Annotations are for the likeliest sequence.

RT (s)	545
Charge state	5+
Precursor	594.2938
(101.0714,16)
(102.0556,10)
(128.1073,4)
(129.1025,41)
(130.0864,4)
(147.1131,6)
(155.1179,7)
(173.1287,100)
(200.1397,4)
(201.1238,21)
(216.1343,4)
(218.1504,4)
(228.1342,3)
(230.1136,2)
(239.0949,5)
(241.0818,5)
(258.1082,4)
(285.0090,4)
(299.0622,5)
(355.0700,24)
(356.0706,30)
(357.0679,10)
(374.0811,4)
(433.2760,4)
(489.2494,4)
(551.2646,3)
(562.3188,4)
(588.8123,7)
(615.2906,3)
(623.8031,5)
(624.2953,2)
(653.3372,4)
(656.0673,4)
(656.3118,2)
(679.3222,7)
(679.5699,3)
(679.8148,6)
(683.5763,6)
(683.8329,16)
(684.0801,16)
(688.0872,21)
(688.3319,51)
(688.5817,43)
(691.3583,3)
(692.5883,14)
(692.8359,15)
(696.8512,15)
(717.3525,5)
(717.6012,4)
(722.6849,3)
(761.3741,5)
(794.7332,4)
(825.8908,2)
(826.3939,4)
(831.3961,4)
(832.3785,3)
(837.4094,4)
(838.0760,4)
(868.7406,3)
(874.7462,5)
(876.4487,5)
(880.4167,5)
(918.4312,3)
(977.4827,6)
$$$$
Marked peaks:
* 101.0714 = imm(Q)
* 102.0556 = imm(E)
* 129.1025 = y1-H2O
* 130.0864 = y1-NH3
* 147.1131 = y1
* 173.1287 = a2
* 200.1397 = y2-H2O
* 201.1238 = b2
* 216.1343 = int SK
* 218.1504 = y2
* 228.1342 = int VQ
* 230.1136 = int QE-CO
* 258.1082 = int QE
* 433.2760 = y4
* 489.2494 = y9 2+
* 562.3188 = y5
* 588.8123 = y11 2+
* 653.3372 = y12 2+
* 688.3319 = y13-NH3 2+
* 691.3583 = y6
* 696.8512 = y13 2+
* 722.6849 = y20 3+
* 761.3741 = y14 2+
* 825.8908 = y15 2+
* 837.4094 = y23 3+
* 874.7462 = b24 3+
* 876.4487 = y8
* 880.4167 = y24 3+
* 918.4312 = y17 2+
* 977.4827 = y9
Suggested sequence: TVQEESKTKTGQEESEAKTGQEESKAK
Reliability: 99%
Calculated mass: 2966.4316 Da
Precursor mass error: +0.3 ppm
Bonds covered: 18 of 26
Measured neutral mass: 2966.433 Da

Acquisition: Biological source: Homo sapiens. Conditions of this sample: material: ejaculated spermatozoa. Digestion protease: trypsin. The spectra were recorded with HCD fragmentation.